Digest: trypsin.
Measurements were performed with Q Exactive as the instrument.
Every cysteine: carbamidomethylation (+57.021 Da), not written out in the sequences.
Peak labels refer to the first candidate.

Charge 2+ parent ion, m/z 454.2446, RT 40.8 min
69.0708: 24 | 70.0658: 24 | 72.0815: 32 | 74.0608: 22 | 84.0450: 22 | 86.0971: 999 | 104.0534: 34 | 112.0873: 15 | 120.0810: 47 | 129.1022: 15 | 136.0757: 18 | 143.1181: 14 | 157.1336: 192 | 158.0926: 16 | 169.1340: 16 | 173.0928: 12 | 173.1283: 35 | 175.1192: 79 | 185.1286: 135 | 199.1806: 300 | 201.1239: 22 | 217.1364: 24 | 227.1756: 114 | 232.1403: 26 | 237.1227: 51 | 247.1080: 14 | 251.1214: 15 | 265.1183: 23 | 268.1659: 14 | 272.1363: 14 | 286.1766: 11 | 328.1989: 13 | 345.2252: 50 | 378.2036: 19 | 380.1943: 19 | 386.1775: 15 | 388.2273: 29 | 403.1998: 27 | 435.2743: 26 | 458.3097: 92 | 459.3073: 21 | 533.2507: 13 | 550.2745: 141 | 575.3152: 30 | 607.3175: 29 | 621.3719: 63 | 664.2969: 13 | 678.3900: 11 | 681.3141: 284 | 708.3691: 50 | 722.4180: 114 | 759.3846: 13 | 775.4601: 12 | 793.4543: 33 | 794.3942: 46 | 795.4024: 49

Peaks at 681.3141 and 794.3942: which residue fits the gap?
Spacing 113.0801 -> leucine or isoleucine (L/I), residue mass 113.0841.

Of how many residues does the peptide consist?
It has 7 residues.

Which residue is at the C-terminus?
Arginine, written R.

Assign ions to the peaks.
175.1192 -> y1, 550.2745 -> y4, 681.3141 -> y5, 794.3942 -> y6, 227.1756 -> b2, 158.0926 -> y1-NH3, 272.1363 -> y2-NH3, 386.1775 -> y3-NH3, 533.2507 -> y4-NH3, 199.1806 -> a2, 86.0971 -> Imm-L/I, 104.0534 -> Imm-M, 112.0873 -> Imm-R-NH3, 120.0810 -> Imm-F

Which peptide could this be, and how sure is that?
ILMFNNR (99%)
Probably co-isolated: ISTGDIFR/2 at m/z 454.75, with 201.1239 -> b2, 435.2743 -> y3, 607.3175 -> y5, 708.3691 -> y6, 795.4024 -> y7